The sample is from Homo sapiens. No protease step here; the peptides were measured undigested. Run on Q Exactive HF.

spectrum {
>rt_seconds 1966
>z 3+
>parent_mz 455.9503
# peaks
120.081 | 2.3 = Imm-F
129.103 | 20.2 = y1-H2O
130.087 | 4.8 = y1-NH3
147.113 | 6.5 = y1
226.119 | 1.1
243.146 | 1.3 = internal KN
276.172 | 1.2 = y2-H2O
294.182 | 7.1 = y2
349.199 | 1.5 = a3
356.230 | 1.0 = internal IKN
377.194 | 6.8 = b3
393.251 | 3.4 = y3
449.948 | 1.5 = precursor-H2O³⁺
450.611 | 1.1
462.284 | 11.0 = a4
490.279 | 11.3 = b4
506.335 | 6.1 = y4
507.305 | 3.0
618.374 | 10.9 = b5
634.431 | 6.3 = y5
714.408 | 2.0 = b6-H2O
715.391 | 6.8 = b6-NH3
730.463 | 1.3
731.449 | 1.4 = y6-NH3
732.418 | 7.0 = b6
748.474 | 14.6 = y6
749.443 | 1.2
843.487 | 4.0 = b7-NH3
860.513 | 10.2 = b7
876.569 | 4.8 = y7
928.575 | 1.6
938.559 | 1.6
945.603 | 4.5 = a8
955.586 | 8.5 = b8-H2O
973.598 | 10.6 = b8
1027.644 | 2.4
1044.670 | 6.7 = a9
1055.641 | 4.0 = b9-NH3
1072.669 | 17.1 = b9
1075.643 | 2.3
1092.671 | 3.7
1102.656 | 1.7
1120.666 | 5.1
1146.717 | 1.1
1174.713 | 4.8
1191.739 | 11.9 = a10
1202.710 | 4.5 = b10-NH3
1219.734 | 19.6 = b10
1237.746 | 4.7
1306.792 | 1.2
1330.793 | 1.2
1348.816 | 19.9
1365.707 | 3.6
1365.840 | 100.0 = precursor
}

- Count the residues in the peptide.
  Its length is 11 residues.

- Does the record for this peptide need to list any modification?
  No, nothing to report.

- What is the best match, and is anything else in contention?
  RGYIKNKLVFK
Reliability: very high

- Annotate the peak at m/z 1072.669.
  The signal at m/z 1072.669 corresponds to b9, namely the first 9 residues (RGYIKNKLV), charge 1+.